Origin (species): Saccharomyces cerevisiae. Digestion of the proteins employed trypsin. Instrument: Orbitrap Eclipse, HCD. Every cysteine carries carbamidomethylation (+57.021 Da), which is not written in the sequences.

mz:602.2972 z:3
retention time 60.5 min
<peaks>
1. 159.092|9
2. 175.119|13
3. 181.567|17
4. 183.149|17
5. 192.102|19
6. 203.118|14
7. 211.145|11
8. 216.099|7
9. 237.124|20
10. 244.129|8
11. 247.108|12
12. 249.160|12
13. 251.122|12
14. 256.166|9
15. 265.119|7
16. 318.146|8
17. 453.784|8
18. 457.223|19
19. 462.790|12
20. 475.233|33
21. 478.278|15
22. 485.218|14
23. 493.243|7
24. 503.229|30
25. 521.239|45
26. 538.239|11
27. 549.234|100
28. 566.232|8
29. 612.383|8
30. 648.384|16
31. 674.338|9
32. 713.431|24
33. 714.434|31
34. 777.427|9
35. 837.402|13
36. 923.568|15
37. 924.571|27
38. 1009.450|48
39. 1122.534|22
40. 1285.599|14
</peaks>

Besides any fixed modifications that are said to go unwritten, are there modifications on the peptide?
No, none to report.

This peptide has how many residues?
Peptide length = 15 residues.

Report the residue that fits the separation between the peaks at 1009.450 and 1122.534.
Spacing 113.084 -> leucine or isoleucine (L/I), residue mass 113.084.

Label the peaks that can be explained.
y1+ = 175.119, y5+ = 674.338, y6+ = 837.402, y8+ = 1009.450, y9+ = 1122.534, y10+ = 1285.599, b2+ = 265.119, b2-H2O+ = 247.108, b3-H2O+ = 318.146, a2+ = 237.124, TAA internal = 244.129, AAI internal = 256.166

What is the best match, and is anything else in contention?
YTAAIYLGDYNFTHR
Posterior probability: 0.99

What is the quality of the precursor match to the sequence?
The error is +6.5 ppm relative to the theoretical m/z of 602.2933.

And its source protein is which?
A-factor-processing enzyme (STE23, Q06010), residues 916 to 930.

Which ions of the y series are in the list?
y1, y5, y6, y8, y9 and y10.